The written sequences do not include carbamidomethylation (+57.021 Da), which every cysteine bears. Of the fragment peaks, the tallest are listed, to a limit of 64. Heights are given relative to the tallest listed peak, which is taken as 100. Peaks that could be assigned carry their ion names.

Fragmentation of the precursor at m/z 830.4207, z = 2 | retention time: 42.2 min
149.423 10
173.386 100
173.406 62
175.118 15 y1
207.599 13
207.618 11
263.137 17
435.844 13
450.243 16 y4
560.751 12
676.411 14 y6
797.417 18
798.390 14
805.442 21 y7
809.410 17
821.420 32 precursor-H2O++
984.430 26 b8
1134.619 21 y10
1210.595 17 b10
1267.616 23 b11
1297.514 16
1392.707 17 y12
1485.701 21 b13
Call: [-17.0265]-QREETVEELLGFAR (99%)
Calculated monoisotopic mass: 1658.8264 Da | Share of listed intensity explained: 42% | Observed mass: 1658.827 Da

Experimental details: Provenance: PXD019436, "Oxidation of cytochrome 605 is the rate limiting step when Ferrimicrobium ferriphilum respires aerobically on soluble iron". The sample was taken from Ferrimicrobium acidiphilum DSM 19497. Sample conditions: run type: fraction series; strain: DSM 19497; material: cells; fraction: basic reverse phase fraction 09. Digestion protease: trypsin. Instrument: Orbitrap Fusion (fragmentation by HCD).